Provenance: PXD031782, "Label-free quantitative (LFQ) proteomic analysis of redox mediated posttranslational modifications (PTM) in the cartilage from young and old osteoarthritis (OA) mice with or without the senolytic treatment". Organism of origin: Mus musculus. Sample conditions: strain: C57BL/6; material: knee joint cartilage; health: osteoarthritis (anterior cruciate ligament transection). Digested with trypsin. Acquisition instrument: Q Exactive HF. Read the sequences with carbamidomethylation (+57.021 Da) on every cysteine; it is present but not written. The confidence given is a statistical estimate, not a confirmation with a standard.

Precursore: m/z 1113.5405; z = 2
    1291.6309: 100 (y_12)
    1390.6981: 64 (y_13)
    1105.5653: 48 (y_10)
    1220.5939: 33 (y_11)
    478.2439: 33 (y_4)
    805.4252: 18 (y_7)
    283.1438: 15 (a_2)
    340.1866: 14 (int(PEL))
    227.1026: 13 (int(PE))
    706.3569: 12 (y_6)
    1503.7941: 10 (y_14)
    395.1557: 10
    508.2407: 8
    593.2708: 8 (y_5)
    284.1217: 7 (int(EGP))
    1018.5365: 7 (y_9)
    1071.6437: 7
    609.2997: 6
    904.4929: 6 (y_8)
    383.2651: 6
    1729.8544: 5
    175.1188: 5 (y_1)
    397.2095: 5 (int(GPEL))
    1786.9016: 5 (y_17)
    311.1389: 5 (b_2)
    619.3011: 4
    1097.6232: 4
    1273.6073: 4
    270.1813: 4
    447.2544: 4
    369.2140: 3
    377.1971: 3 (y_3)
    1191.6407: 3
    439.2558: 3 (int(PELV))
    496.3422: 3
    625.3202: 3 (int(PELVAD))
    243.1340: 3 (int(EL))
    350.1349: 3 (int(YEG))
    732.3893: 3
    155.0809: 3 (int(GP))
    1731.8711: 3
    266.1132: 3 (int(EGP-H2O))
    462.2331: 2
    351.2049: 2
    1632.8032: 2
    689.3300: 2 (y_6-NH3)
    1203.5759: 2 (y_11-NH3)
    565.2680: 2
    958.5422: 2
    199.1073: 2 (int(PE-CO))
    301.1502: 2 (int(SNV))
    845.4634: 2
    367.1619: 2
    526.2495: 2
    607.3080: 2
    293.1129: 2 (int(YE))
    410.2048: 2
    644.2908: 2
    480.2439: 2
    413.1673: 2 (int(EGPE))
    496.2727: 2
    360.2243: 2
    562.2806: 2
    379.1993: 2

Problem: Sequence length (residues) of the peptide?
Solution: A total of 20 residues.

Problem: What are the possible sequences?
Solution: FYEGPELVADSNVVLDTAMR
Confidence: high

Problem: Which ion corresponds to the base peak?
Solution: The m/z 1291.6309 peak is y_12, meaning the last 12 residues (ADSNVVLDTAMR), charge 1+.